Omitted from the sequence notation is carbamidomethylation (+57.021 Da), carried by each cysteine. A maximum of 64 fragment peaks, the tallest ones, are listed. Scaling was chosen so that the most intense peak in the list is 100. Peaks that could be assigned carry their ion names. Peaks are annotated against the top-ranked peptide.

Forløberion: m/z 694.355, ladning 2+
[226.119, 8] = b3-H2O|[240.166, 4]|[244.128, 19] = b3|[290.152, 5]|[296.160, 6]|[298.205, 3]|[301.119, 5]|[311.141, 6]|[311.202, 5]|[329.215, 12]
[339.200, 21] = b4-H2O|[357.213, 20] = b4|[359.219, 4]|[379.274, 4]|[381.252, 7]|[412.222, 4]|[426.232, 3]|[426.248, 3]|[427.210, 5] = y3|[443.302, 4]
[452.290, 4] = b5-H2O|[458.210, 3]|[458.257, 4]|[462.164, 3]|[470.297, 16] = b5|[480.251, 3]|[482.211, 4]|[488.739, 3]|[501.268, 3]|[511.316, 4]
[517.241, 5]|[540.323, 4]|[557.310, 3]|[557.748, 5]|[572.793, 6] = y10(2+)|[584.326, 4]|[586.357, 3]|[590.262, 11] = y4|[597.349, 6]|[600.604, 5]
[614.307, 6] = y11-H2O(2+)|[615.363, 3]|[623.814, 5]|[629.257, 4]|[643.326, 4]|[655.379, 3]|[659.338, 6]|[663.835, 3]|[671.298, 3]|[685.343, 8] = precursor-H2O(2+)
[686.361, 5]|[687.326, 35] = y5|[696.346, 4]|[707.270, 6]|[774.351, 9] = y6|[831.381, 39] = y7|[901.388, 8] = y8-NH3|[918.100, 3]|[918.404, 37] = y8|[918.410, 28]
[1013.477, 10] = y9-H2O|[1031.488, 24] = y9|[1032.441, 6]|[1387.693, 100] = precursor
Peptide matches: {"AATILSGSPYHRD": 0.99}
Molecular formula: C60H94N18O20
Explained intensity: 64%
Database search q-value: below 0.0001
Source protein: Ribosomal RNA large subunit methyltransferase H (rlmH, Q9A2X3)
Position in protein: 143-155
Protein's organism: Caulobacter vibrioides
Neutral mass: 1386.695 Da
Stretches of unproven order: A1-T3, H11-D13

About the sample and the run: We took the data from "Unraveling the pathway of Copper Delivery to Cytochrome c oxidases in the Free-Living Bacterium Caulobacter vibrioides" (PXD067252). This sample is of Caulobacter vibrioides NA1000 origin. Experimental condition: strain: NA1000; material: whole cells. The peptides result from digestion with trypsin. Source instrument: timsTOF Pro.